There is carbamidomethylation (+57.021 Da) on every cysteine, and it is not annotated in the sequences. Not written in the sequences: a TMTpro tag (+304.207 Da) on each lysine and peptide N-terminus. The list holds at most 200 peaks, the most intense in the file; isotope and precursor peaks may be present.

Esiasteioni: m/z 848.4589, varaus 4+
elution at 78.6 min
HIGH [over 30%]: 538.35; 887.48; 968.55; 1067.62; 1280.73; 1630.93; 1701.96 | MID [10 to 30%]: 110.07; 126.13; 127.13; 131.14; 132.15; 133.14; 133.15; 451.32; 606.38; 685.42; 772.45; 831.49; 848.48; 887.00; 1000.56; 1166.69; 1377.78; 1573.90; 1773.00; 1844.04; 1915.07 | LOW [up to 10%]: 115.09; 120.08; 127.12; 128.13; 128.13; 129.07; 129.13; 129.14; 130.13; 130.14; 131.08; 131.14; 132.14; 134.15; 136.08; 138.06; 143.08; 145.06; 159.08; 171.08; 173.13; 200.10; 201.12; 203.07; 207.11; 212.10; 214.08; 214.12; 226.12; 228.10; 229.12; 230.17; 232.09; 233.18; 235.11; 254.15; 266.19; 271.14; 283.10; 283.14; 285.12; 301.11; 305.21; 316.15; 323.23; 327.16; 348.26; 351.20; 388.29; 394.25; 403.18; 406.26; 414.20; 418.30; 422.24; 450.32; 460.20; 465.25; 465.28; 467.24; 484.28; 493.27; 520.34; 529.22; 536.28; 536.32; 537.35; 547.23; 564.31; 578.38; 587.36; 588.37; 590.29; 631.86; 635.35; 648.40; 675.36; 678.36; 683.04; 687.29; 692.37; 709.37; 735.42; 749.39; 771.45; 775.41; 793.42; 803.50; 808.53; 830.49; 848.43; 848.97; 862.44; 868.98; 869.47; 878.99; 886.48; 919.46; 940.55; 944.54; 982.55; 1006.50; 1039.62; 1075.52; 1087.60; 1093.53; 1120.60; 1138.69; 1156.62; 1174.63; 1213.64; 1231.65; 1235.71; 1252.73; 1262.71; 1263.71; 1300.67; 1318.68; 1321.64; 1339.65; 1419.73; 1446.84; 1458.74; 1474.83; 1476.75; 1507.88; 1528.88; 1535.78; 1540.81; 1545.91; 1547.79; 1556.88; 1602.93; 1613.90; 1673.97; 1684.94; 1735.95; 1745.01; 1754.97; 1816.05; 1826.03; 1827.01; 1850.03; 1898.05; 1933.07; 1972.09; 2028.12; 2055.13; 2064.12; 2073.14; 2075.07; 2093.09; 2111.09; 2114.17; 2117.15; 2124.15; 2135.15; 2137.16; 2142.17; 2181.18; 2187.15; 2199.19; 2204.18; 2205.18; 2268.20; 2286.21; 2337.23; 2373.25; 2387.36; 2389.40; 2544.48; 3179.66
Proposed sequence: TSLPQHVVNPPVGAAAAGTSGSSLDSFSK (0.99)
Calculated monoisotopic mass: 3389.8076 Da | Precursor error: -0.3 ppm | Intensity explained: 86% | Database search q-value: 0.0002 | Protein: Proline-rich transmembrane protein 3 (Prrt3, D3ZWQ0) | Observed mass: 3389.806 Da
Peak assignments: 451.32 = y1 +K | 538.35 = y2 +S | 685.42 = y3 +F | 772.45 = y4 +S | 887.48 = y5 +D | 1000.56 = y6 +L | 1087.60 = y7 +S | 1174.63 = y8 +S | 1231.65 = y9 +G | 1318.68 = y10 +S | 1419.73 = y11 +T | 1476.75 = y12 +G | 1547.79 = y13 +A | 2111.09 = y20 | 406.26 = b1 +T | 606.38 = b3 +SL | 831.49 = b5 +PQ | 968.55 = b6 +H | 1067.62 = b7 +V | 1166.69 = b8 +V | 1280.73 = b9 +N | 1377.78 = b10 +P | 1474.83 = b11 +P | 1573.90 = b12 +V | 1630.93 = b13 +G | 1701.96 = b14 +A | 1773.00 = b15 +A | 887.00 = b15^2 | 1844.04 = b16 +A | 1915.07 = b17 +A | 1972.09 = b18 +G | 2073.14 = b19 +T | 520.34 = y2-18 | 869.47 = y5-18 | 982.55 = y6-18 | 1156.62 = y8-18 | 1213.64 = y9-18 | 1300.67 = y10-18 | 1458.74 = y12-18 | 2093.09 = y20-18 | 588.37 = b3-18 | 1262.71 = b9-18 | 631.86 = b9-18^2 | 1556.88 = b12-17 | 1613.90 = b13-17 | 1684.94 = b14-17 | 1754.97 = b15-18 | 1826.03 = b16-18 | 1827.01 = b16-17 | 1898.05 = b17-17 | 2055.13 = b19-18 | 2142.17 = b20-18 | 2199.19 = b21-18 | 2286.21 = b22-18 | 2373.25 = b23-18 | 578.38 = a3 | 803.50 = a5 | 940.55 = a6 | 1039.62 = a7 | 1138.69 = a8 | 1252.73 = a9 | 1446.84 = a11 | 1545.91 = a12 | 1602.93 = a13 | 1673.97 = a14 | 1745.01 = a15 | 1816.05 = a16 | 115.09 = int(AA-28) | 129.07 = int(GA) | 131.08 = int(GT-28) | 143.08 = int(AA) | 145.06 = int(SG) | 159.08 = int(GT) | 173.13 = int(SL-28) | 200.10 = int(GAA) | 201.12 = int(SL) | 203.07 = int(DS) | 207.11 = int(SF-28) | 212.10 = int(NP) | 214.08 = int(SGS-18) | 214.12 = int(VN) | 226.12 = int(PQ) | 229.12 = int(LD) | 232.09 = int(SGS) | 235.11 = int(SF) | 254.15 = int(PVG) | 271.14 = int(GAAA) | 316.15 = int(SLD) | 351.20 = int(PPVG) | 403.18 = int(SSLD) | 422.24 = int(PPVGA) | 493.27 = int(PPVGAA) | 675.36 = int(PQHVVN) | 110.07 = H immonium | 120.08 = F immonium | 305.21 = intact tag | 126.13 = reporter ion | 127.12 = reporter ion | 127.13 = reporter ion | 128.13 = reporter ion | 128.13 = reporter ion | 129.13 = reporter ion | 129.14 = reporter ion | 130.13 = reporter ion | 130.14 = reporter ion | 131.14 = reporter ion | 131.14 = reporter ion | 132.14 = reporter ion | 132.15 = reporter ion | 133.14 = reporter ion | 133.15 = reporter ion | 134.15 = reporter ion | 1263.71 = b9-18 iso1

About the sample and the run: The sample was sourced from Rattus norvegicus. The sample: material: hippocampus; time: young adult (8 weeks old at start); tmt mix: ethanol gavage and water gavage rats; fraction: 6. Enzyme used for proteolysis: trypsin. Mass spectrometer: Q Exactive HF.